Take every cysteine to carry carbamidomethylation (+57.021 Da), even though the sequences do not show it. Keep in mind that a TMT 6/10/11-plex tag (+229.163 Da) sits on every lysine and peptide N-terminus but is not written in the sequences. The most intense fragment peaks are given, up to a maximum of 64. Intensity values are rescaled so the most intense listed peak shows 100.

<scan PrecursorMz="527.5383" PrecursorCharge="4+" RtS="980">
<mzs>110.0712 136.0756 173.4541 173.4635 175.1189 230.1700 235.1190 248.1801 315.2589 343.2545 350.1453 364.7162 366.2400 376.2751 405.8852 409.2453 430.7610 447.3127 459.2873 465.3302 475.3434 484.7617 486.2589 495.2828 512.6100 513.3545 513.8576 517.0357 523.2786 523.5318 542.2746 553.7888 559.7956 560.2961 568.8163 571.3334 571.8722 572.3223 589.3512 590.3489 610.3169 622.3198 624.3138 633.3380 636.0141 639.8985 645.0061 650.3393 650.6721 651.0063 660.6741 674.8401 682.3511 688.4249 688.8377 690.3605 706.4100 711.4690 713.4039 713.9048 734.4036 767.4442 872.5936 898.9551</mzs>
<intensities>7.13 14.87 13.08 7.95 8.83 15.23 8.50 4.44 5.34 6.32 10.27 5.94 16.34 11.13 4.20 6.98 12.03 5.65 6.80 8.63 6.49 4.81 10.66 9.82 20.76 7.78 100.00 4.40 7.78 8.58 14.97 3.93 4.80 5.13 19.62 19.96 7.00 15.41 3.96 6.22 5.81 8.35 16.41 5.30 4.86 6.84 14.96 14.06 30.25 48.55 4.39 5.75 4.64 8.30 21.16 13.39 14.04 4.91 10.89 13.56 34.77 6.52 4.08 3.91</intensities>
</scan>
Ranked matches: {"LNDRNEFEEQAKR": "99%"}
Chemical formula: C84[13C]8H149N25[15N]2O29 | Precursor error: +0.8 ppm | Bond coverage: 9 of 12 | Protein: Coiled-coil domain-containing protein 63 (CCDC63, Q8NA47) | Stretches of unproven order: N2-D3, Q10-K12
Peak identities: y1+ = 175.12, intact tag = 230.17, a1+ = 315.26, b1+ = 343.25, b4++ = 364.72, y4++ = 366.24, y5++ = 430.76, b6++ = 486.26, y6++ = 495.28, y10+++ = 512.61, p-NH3++++ = 523.28, p-NH3++++ isotope = 523.53, b7++ = 559.80, b7++ isotope = 560.30, y7++ = 568.82, b3+ = 572.32, b8++ = 624.31, y8++ = 633.34, b12+++ = 645.01, b9++ = 688.84, y9++ = 690.36

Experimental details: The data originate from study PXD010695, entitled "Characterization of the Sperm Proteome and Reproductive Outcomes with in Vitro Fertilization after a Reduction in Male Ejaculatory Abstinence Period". The sample comes from Homo sapiens. The sample: material: sperm from semen; clinical group: normal. Proteins were cut into peptides with trypsin. How were the spectra acquired? On Orbitrap Fusion, using HCD.